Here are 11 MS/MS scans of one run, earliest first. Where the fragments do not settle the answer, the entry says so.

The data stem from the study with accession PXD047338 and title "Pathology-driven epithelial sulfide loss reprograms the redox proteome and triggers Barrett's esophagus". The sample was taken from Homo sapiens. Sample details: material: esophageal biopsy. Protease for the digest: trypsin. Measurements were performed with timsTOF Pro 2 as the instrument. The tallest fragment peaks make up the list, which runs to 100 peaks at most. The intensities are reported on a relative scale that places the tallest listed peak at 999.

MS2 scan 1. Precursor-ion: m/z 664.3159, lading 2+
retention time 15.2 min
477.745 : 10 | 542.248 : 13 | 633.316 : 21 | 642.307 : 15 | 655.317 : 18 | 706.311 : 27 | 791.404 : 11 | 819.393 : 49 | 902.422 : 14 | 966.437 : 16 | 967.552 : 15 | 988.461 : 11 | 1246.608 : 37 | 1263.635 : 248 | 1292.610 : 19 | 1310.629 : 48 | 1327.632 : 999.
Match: REYQELM(+15.99)NTK
Certainty: leaning, 75%
Fragment matches:
* 655.317 = parent-H2O^2
* 706.311 = b5
* 791.404 = a6
* 819.393 = b6
* 966.437 = b7
* 1327.632 = parent

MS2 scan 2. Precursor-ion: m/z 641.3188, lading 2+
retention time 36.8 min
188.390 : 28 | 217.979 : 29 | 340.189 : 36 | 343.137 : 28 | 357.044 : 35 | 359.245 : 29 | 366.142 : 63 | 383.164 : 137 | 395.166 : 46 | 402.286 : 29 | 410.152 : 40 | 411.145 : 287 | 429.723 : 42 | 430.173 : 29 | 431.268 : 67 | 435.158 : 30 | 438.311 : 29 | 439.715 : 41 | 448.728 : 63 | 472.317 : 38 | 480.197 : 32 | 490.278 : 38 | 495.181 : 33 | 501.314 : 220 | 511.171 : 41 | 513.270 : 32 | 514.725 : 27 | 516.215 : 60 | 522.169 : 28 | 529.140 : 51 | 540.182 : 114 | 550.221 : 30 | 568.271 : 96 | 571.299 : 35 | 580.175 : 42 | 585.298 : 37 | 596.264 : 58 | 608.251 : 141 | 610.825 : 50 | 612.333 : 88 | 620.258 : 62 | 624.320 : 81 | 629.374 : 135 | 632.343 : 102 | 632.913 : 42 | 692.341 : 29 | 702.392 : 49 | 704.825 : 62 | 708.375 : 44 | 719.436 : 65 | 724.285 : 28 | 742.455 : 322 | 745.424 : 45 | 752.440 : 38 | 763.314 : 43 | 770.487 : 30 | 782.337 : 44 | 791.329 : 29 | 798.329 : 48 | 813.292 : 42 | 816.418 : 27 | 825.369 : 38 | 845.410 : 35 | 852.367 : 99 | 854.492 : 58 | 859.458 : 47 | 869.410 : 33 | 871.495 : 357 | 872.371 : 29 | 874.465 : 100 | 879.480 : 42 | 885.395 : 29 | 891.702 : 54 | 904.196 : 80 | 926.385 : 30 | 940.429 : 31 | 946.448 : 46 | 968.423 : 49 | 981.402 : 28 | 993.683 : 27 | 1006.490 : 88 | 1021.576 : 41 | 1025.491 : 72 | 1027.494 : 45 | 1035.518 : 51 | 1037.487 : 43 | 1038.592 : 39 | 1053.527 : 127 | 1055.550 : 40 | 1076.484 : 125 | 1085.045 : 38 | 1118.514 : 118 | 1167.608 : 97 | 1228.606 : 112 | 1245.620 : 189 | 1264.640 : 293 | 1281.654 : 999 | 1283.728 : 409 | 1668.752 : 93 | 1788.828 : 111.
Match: KEEELQAALAR plus an aluminium ion in place of three protons (+23.958 Da), site not determined
Certainty: fairly confident, 90%
Fragment matches:
* 359.245 = y3
* 411.145 = b3
* 501.314 = y5
* 522.169 = b4-H2O
* 540.182 = b4
* 568.271 = y10-H2O^2
* 629.374 = y6
* 742.455 = y7
* 763.314 = b6-H2O
* 852.367 = b7
* 871.495 = y8

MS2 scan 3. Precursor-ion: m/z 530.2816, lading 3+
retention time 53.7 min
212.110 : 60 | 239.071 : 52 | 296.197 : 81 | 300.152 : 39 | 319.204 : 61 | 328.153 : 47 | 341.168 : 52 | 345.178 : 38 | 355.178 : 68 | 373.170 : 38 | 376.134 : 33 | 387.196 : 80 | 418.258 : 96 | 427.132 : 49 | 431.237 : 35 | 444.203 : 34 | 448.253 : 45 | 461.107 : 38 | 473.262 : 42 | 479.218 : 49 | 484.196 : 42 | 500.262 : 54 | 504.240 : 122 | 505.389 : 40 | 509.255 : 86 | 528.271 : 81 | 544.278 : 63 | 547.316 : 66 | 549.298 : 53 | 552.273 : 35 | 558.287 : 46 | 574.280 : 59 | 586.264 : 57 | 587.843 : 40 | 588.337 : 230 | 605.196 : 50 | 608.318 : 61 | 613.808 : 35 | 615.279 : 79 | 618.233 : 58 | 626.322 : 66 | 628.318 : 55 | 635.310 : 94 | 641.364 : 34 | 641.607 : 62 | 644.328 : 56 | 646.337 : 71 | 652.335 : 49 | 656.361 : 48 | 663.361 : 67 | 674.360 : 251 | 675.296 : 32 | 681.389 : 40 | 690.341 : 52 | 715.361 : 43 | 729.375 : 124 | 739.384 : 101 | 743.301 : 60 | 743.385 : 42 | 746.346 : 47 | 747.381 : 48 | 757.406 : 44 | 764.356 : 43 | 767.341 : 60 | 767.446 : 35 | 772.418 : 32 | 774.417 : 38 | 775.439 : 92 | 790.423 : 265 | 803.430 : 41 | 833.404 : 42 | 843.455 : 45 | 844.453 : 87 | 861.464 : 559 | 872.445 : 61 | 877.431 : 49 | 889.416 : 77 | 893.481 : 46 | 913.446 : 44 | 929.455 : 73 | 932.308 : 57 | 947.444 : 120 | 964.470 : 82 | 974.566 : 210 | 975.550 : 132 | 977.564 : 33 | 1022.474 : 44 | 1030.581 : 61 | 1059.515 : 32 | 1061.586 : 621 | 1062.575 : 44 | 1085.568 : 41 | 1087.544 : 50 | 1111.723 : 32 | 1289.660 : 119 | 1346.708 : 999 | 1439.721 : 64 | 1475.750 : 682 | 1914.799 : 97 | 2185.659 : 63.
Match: no reliable match

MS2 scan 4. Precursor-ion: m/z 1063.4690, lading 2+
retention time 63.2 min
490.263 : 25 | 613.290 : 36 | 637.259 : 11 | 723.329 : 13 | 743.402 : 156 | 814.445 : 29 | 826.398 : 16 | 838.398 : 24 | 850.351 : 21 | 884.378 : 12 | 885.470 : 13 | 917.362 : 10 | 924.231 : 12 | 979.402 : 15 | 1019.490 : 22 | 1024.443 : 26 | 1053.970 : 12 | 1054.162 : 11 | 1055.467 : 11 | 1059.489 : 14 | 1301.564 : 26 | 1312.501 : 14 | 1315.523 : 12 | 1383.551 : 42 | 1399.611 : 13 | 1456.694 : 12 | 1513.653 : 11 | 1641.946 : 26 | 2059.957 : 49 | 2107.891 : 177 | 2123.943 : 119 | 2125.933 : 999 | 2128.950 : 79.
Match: GQVGGDVNVEM(+15.99)DAAPGVDLSR with an aluminium ion in place of three protons (+23.958 Da); the site is not settled
Certainty: tentative, 40%
Fragment matches:
* 490.263 = y4
* 613.290 = b7
* 743.402 = y7
* 814.445 = y8
* 826.398 = b9
* 884.378 = y17-NH3^2
* 885.470 = y9
* 979.402 = b10
* 1312.501 = b13
* 1383.551 = b14
* 1399.611 = y13
* 1513.653 = y14
* 2125.933 = parent

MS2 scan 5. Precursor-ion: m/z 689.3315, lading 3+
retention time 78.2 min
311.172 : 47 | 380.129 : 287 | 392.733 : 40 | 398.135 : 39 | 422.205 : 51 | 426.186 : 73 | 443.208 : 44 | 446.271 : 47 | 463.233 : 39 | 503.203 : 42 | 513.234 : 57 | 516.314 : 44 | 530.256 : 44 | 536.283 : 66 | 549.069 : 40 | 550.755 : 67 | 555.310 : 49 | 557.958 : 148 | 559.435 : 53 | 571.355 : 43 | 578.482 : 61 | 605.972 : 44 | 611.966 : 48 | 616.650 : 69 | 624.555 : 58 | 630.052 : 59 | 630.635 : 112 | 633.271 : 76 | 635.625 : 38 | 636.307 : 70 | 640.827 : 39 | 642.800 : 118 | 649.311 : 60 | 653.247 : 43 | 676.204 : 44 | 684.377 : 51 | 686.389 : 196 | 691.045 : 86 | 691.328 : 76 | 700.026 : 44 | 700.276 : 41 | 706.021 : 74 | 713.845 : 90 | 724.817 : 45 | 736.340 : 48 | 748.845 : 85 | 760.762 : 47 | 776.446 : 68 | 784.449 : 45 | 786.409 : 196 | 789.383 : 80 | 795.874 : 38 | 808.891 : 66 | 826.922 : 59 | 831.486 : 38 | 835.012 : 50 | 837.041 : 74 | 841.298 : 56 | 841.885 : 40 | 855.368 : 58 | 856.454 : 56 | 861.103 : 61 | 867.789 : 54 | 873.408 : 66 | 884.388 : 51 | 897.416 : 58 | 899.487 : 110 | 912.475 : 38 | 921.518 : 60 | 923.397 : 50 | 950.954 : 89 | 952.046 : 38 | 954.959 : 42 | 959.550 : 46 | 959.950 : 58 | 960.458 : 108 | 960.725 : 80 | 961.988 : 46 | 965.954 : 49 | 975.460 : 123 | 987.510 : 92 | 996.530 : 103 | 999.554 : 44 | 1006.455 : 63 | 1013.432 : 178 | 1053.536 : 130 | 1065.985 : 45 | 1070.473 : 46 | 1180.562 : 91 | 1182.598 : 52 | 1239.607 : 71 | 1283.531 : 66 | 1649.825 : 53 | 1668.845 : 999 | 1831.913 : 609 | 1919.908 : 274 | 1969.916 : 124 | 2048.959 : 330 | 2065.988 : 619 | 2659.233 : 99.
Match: FSM(+31.99)PGFKGEGPDVDVNLPK
Certainty: fairly confident, 90%
Chemical formula: C92H140N22O30S
Intensity explained: 45%
Fragment matches:
* 380.129 = b3-H2O
* 392.733 = y7^2
* 398.135 = b3
* 633.271 = b12-NH3^2
* 784.449 = y7
* 786.409 = y15^2
* 855.368 = b16^2
* 884.388 = b8
* 899.487 = y8
* 950.954 = y18-H2O^2
* 959.950 = y18^2
* 960.458 = b18^2
* 996.530 = y9
* 1013.432 = b9
* 1053.536 = y10
* 1070.473 = b10
* 1182.598 = y11
* 1239.607 = y12
* 1668.845 = y16
* 1831.913 = y17
* 1919.908 = b18
* 2065.988 = parent

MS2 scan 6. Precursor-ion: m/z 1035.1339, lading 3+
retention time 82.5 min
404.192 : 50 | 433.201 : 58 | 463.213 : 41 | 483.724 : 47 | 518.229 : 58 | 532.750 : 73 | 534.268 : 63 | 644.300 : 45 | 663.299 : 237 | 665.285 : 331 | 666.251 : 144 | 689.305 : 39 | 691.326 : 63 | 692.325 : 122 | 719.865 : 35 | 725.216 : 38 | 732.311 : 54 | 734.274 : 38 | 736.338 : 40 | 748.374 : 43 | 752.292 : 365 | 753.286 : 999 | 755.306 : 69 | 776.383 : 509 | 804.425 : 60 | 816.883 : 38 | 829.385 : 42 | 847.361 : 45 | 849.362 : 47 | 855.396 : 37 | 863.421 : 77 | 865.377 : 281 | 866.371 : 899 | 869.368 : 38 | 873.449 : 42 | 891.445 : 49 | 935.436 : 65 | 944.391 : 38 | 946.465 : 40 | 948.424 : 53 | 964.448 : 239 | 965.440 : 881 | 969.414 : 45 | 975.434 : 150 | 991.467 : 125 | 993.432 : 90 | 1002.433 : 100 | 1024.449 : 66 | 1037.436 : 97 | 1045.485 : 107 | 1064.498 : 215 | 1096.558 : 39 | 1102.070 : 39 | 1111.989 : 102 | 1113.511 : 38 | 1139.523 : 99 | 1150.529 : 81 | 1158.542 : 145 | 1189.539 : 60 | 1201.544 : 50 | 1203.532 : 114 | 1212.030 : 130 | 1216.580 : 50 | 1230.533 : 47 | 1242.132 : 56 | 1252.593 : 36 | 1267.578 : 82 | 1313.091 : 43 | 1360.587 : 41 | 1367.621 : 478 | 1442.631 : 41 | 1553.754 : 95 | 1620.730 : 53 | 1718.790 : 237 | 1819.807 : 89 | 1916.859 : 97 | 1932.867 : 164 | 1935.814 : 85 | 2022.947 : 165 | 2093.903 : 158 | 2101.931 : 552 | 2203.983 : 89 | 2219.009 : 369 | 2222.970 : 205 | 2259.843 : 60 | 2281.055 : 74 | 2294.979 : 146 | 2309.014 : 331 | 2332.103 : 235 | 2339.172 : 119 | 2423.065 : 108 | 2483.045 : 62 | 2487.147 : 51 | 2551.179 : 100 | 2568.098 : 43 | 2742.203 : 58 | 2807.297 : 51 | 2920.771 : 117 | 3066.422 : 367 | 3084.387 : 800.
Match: TLYEMELSQMQSHASDTSVVLSM(+15.99)DNN(+0.98)R
Certainty: tentative, 45%
Could also be: TLYEMELSQMQSHASDTSVVLSM(+15.99)DN(+0.98)NR (doubtful, 35%)
Fragment matches, taking the likeliest candidate:
* 404.192 = y3
* 532.750 = y9^2
* 666.251 = y5
* 753.286 = y6
* 866.371 = y7
* 948.424 = y8-NH3
* 965.440 = y8
* 1064.498 = y9
* 1252.593 = y11
* 1367.621 = y12
* 1935.814 = b17-NH3
* 2568.098 = b23-NH3

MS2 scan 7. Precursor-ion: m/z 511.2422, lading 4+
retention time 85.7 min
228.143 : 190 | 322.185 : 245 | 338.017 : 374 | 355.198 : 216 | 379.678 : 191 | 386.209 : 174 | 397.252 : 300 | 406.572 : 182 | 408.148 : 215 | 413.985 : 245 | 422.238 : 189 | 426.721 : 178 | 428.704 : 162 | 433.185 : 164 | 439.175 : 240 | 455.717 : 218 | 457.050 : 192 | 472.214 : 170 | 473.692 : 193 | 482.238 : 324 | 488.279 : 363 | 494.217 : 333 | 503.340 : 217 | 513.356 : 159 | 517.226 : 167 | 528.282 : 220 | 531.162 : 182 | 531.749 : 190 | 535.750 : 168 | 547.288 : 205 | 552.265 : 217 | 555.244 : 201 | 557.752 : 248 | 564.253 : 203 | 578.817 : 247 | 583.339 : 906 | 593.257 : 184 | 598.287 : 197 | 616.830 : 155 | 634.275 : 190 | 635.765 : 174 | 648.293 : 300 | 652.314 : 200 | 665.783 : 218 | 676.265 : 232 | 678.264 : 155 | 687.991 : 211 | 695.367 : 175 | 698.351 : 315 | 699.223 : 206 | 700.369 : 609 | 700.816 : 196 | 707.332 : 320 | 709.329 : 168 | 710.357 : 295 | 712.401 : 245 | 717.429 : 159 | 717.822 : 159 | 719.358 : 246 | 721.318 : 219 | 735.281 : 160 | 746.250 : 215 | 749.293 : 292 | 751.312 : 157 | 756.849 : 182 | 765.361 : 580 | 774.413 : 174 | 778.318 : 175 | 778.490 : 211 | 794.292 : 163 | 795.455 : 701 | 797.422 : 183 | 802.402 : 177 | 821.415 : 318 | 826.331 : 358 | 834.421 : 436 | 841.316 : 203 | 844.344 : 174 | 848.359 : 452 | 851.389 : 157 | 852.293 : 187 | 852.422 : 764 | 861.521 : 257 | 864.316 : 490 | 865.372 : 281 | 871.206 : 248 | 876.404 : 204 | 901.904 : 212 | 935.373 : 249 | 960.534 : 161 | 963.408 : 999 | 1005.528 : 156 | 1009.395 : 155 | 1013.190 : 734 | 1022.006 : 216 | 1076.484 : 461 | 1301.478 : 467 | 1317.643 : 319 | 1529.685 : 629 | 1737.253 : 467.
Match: VDINAPDVDVQGPDWHLK with an aluminium ion in place of three protons (+23.958 Da); the site is not settled
Certainty: fairly confident, 90%
Fragment matches:
* 397.252 = y3
* 426.721 = y7^2
* 482.238 = y8-NH3^2
* 583.339 = y4
* 648.293 = y17^3
* 678.264 = int PD(+23.96)VDVQ
* 698.351 = y5
* 749.293 = b7
* 756.849 = y13-NH3^2
* 765.361 = y13^2
* 834.421 = y7-H2O
* 848.359 = b8
* 852.422 = y7
* 963.408 = b9
* 1529.685 = y13

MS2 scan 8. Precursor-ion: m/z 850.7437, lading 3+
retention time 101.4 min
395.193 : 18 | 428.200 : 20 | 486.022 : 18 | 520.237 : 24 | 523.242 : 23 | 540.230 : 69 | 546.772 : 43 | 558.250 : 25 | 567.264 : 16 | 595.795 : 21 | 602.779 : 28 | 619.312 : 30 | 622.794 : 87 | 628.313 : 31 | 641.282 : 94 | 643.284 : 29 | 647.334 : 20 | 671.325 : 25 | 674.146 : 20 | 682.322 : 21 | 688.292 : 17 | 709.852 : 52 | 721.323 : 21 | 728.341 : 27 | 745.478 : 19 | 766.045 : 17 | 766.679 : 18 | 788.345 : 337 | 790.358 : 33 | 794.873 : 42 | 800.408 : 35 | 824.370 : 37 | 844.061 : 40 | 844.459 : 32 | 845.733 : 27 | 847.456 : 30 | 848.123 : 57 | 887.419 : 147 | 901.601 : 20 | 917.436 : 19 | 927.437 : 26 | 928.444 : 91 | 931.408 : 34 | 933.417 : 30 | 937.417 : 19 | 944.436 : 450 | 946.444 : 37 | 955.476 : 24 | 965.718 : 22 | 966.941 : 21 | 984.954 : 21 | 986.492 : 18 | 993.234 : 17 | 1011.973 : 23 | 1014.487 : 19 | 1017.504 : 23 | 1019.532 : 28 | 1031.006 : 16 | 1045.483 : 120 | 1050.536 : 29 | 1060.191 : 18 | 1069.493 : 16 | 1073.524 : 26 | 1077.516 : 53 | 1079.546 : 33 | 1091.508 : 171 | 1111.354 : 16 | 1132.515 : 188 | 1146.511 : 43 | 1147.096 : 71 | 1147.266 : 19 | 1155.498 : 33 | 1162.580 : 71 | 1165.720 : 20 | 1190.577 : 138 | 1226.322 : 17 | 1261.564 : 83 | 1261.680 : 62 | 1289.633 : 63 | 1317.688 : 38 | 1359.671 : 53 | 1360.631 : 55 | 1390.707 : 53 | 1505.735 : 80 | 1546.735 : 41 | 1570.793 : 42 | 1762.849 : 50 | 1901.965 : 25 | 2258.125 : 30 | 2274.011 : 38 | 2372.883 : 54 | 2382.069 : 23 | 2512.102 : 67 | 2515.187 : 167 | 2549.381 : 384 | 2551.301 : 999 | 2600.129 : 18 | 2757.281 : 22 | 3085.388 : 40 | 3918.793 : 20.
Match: IKWGDAGAEYVVESTGVFTTM(+31.99)EK
Certainty: fairly confident, 85%
Chemical formula: C113H172N26O39S
Intensity explained: 40%
Fragment matches:
* 523.242 = y9^2
* 540.230 = y4
* 558.250 = y10-NH3^2
* 595.795 = b11^2
* 641.282 = y5
* 709.852 = b13^2
* 788.345 = y6
* 794.873 = b15-H2O^2
* 887.419 = y7
* 928.444 = b9
* 944.436 = y8
* 955.476 = b18^2
* 966.941 = y18-H2O^2
* 1045.483 = y9
* 1073.524 = b10-H2O
* 1091.508 = b10
* 1132.515 = y10
* 1146.511 = y21-NH3^2
* 1162.580 = a11
* 1190.577 = b11
* 1261.564 = y11
* 1289.633 = b12
* 1360.631 = y12
* 1505.735 = b14
* 1762.849 = b17

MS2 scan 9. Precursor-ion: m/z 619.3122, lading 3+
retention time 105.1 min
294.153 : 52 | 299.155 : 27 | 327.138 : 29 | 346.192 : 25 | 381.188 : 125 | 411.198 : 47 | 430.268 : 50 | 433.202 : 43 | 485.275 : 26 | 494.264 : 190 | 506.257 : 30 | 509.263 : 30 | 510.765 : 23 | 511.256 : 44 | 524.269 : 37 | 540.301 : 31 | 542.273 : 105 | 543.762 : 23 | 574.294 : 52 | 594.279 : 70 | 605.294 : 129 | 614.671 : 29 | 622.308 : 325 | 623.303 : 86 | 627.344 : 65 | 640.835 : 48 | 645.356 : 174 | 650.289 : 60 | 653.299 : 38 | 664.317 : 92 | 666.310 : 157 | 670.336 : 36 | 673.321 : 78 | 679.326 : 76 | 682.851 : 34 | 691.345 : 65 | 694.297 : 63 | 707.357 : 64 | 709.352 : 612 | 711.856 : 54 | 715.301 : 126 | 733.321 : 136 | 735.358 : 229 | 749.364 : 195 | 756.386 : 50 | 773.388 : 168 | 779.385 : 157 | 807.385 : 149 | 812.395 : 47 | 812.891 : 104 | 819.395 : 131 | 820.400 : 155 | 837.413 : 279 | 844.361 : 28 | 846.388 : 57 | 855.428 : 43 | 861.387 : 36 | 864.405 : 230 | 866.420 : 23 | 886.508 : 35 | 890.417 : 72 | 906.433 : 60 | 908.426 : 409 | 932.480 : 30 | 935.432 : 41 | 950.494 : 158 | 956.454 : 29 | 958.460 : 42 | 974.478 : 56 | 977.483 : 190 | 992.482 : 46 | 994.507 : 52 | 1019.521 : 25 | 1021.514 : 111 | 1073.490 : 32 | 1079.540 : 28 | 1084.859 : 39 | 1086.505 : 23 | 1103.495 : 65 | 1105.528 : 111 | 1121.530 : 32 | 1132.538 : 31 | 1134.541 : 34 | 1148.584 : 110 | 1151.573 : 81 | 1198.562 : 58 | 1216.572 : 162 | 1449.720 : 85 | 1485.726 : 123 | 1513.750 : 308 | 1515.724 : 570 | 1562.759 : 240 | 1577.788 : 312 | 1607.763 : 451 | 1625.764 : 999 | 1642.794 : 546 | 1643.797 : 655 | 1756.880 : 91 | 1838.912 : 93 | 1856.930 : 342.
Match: VLQGLEIELQSQLSM(+15.99)K with an aluminium ion in place of three protons (+23.958 Da) (unlocalised)
Certainty: fairly confident, 90%
Fragment matches:
* 294.153 = y2
* 430.268 = y4-CH4SO
* 494.264 = y4
* 605.294 = y5-NH3
* 645.356 = y6-CH4SO
* 664.317 = y11-H2O^2
* 673.321 = y11^2
* 691.345 = y6-H2O
* 709.352 = y6
* 749.364 = y13-H2O^2
* 819.395 = y7-H2O
* 820.400 = y7-NH3
* 837.413 = y7
* 932.480 = y8-H2O
* 950.494 = y8
* 1019.521 = b9
* 1103.495 = y9
* 1198.562 = y10-H2O
* 1216.572 = y10
* 1515.724 = y13
* 1625.764 = y14-H2O
* 1643.797 = y14
* 1756.880 = y15

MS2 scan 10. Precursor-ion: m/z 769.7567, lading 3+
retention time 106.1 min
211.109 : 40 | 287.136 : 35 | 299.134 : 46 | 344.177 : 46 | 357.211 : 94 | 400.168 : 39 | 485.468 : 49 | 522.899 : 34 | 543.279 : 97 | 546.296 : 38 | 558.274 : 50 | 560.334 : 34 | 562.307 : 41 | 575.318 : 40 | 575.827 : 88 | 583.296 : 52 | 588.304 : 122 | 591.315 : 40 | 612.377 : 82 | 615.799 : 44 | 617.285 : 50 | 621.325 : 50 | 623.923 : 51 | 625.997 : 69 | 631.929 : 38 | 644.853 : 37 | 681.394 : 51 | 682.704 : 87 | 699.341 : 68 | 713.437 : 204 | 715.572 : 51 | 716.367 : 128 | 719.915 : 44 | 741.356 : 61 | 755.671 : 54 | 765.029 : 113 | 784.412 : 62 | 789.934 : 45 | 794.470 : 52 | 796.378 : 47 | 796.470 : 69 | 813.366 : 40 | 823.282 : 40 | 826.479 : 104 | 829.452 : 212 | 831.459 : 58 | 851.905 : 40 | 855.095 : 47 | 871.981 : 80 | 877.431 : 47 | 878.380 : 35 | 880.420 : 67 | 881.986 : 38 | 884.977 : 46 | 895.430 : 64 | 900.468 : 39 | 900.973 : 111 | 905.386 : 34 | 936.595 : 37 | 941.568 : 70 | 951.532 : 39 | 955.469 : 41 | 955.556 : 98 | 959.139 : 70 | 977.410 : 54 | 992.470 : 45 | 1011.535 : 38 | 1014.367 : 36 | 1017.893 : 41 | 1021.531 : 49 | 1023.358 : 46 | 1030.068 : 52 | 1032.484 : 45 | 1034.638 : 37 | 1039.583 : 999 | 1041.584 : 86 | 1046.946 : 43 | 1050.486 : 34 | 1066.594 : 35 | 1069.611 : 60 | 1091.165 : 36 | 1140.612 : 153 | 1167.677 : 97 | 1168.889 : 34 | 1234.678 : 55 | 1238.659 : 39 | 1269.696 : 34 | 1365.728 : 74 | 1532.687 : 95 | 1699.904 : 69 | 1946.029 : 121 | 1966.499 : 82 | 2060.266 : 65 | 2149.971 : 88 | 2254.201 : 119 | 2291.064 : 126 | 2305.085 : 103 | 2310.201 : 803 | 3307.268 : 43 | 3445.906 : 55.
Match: N(+0.98)KIIAATIENAQPILQIDNAR
Certainty: fairly confident, 90%
Chemical formula: C100H171N29O33
Intensity explained: 27%
Fragment matches:
* 357.211 = b3
* 562.307 = b11-NH3^2
* 575.318 = y10-H2O^2
* 588.304 = y5
* 612.377 = b6
* 699.341 = y6-NH3
* 716.367 = y6
* 796.470 = b15^2
* 829.452 = y7
* 955.556 = b9
* 1039.583 = y9
* 1140.612 = b11
* 1365.728 = b13

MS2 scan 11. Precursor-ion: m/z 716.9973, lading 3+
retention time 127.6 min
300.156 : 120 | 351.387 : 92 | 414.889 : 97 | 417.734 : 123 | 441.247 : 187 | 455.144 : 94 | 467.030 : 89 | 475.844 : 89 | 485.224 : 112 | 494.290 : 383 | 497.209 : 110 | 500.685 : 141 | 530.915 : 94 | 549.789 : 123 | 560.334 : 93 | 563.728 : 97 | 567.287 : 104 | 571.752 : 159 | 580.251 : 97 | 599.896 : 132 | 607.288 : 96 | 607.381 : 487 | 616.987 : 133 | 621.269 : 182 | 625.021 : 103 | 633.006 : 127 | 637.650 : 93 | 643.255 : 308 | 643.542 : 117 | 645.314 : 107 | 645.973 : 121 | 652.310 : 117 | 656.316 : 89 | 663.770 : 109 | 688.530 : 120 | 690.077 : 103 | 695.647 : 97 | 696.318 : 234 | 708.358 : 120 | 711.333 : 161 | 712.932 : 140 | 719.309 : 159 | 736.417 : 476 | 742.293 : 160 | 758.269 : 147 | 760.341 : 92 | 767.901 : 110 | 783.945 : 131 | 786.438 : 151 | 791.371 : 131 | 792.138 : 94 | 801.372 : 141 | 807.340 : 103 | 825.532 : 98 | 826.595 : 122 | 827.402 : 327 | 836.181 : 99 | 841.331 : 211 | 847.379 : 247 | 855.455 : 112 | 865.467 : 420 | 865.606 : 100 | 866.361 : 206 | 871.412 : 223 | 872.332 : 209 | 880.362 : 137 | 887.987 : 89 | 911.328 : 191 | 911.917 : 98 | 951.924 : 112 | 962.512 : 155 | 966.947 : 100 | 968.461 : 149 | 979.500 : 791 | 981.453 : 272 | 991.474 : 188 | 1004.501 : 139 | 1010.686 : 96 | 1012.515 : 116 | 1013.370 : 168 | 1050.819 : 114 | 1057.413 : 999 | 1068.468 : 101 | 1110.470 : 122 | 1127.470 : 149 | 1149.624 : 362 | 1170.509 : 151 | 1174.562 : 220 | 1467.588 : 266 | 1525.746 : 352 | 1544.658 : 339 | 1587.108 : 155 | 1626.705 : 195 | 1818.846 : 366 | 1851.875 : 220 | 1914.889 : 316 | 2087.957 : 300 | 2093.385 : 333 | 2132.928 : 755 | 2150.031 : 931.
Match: TDLEM(+15.99)QIEGLNEELAYLK with an aluminium ion in place of three protons (+23.958 Da); the site is not settled
Certainty: fairly confident, 90%
Fragment matches:
* 494.290 = y4
* 607.381 = y5
* 708.358 = y12^2
* 711.333 = parent-NH3^3
* 736.417 = y6
* 847.379 = b7
* 865.467 = y7
* 966.947 = y16^2
* 979.500 = y8
* 1057.413 = b9
* 1149.624 = y10
* 1170.509 = b10
* 1525.746 = y13-H2O
* 1914.889 = y16-H2O